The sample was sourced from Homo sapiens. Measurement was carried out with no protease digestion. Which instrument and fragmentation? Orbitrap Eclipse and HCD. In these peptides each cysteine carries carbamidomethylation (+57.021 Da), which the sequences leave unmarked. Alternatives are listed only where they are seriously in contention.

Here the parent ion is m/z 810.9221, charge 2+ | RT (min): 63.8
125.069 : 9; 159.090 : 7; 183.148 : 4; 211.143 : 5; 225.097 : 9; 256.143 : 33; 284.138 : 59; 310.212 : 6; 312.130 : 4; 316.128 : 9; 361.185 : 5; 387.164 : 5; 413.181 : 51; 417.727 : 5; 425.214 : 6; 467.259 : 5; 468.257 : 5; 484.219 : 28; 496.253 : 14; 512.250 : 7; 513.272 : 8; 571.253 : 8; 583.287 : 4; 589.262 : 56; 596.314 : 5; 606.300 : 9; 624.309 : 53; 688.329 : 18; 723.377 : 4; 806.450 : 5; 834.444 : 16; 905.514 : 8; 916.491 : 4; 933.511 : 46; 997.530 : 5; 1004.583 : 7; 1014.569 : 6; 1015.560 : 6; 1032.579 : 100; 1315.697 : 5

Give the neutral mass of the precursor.
That works out to 1619.830 Da: (m/z − 1.00728) × 2.

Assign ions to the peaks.
159.090 imm W | 183.148 internal PL-CO | 211.143 internal PL | 225.097 b2 | 284.138 a3 | 310.212 internal PLV | 312.130 b3 | 316.128 internal WE | 361.185 b7++ | 387.164 internal WEA | 413.181 internal PWE | 417.727 b8++ | 425.214 b4 | 467.259 b9++ | 468.257 a5 | 484.219 internal PWEA | 496.253 b5 | 512.250 internal VPWE | 571.253 y5-H2O | 589.262 y5 | 596.314 a6 | 606.300 b6-H2O | 624.309 b6 | 688.329 y6 | 806.450 a8 | 834.444 b8 | 905.514 a9 | 916.491 b9-NH3 | 933.511 b9 | 997.530 y9 | 1004.583 a10 | 1014.569 b10-H2O | 1015.560 b10-NH3 | 1032.579 b10 | 1315.697 b12

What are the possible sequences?
HSSLAQPLVVPWEAS, probability 99%

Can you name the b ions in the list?
b2, b3, b4, b5, b6, b7, b8, b9, b10 and b12.

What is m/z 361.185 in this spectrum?
At m/z 361.185: b7++, corresponding to the first 7 residues (HSSLAQP), charge 2+.